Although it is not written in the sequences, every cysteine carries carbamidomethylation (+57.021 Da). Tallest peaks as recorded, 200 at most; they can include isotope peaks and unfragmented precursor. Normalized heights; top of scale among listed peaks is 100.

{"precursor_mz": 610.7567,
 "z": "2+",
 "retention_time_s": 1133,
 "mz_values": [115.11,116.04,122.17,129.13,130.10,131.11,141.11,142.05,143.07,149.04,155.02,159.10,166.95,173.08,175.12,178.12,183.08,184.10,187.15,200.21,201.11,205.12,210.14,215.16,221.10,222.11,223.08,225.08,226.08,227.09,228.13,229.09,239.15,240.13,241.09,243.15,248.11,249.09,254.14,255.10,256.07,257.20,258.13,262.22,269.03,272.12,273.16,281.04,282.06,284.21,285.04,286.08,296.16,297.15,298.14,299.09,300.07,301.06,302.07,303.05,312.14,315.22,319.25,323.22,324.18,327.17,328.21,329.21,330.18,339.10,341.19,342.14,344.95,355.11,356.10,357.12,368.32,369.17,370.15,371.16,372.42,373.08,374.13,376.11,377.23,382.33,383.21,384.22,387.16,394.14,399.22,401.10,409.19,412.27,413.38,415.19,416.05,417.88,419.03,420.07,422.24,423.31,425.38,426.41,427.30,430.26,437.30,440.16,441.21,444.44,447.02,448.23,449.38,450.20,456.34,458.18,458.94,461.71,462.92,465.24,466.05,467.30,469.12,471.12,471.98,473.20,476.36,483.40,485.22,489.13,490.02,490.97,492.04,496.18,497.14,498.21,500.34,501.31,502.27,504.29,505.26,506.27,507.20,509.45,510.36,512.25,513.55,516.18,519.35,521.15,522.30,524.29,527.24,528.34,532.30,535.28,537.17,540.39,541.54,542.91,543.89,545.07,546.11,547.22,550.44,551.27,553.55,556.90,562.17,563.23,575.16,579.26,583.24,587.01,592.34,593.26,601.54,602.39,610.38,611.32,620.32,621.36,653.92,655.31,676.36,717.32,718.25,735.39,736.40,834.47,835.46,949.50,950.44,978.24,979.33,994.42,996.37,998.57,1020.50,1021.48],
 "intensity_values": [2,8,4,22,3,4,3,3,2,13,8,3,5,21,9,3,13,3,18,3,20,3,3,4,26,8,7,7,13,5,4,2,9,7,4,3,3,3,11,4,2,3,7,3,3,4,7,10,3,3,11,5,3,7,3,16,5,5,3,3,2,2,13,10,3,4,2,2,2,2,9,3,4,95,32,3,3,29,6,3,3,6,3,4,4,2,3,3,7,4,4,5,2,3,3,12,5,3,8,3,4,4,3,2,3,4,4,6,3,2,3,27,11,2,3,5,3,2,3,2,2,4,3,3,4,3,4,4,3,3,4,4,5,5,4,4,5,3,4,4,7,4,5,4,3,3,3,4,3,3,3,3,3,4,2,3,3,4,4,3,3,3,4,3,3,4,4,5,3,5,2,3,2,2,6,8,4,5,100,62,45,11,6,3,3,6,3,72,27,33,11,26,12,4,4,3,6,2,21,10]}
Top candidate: EAADVDGDEGSR (high, 99%)
Monoisotopic mass: 1219.4953 Da
Mass error: +2.9 ppm
Bond coverage: 9 of 11
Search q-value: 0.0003
From protein: Uncharacterized protein (Tb10.26.0630, Q389K6)
Ion assignments: 173.08: a2; 175.12: y1; 183.08: b2-H2O; 201.11: b2; 254.14: b3-H2O; 262.22: y2; 319.25: y3; 369.17: b4-H2O; 370.15: b4-H2O isotope; 448.23: y4; 620.32: y6; 621.36: y6 isotope; 735.39: y7; 736.40: y7 isotope; 834.47: y8; 835.46: y8 isotope; 949.50: y9; 950.44: y9 isotope; 1020.50: y10; 1021.48: y10 isotope

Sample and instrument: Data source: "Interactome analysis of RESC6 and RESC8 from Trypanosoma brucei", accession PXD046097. Organism(s): Trypanosoma brucei. Conditions of this sample: strain: procyclic form 29-13; material: mitochondrial extract; extract: streptavidin pulldown of biotinylated proteins; genotype: RESC8-TurboID, RESC14 RNAi. The proteins had been digested by trypsin. Mass spectrometer: Orbitrap Fusion Lumos. Fragmentation method: HCD. The fragment scans are low resolution (about ±0.5 m/z).